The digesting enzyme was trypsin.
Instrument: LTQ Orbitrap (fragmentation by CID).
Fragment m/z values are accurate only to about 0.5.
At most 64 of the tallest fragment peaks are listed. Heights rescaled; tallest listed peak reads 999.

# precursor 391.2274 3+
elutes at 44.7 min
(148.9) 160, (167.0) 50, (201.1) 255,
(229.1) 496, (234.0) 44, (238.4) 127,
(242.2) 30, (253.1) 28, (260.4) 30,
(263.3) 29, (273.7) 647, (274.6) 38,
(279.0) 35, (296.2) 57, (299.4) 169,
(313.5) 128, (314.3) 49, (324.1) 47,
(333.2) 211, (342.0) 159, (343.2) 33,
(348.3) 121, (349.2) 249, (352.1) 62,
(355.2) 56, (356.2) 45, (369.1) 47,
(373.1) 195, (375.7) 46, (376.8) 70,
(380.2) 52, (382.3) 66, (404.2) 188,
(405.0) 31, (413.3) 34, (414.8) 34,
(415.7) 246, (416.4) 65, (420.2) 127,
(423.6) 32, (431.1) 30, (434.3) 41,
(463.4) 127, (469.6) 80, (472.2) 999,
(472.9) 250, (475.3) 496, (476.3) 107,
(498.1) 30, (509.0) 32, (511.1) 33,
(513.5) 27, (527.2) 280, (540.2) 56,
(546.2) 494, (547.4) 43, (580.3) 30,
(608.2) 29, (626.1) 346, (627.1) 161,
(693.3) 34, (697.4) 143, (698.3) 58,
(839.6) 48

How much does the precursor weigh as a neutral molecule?
1170.660 Da, from (m/z − 1.00728) × 3.

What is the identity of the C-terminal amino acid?
Lysine, symbol K.

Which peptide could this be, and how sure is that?
1. DLLAGGVAAAVSK (confidence 99%)

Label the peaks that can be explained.
201.1	a(2)
229.1	b(2)
234.0	y(2)
238.4	y(5)^2
273.7	y(6)^2
313.5	b(7)^2
324.1	b(3)-H2O
333.2	y(3)
342.0	b(3)
349.2	b(8)^2
380.2	y(9)^2
404.2	y(4)
405.0	y(4)+i
413.3	b(4)
415.7	y(10)^2
420.2	b(10)^2
463.4	y(11)-H2O^2
469.6	b(11)^2
472.2	y(11)^2
475.3	y(5)
476.3	y(5)+i
527.2	b(6)
546.2	y(6)
626.1	b(7)
627.1	b(7)+i
697.4	b(8)
698.3	b(8)+i
839.6	b(10)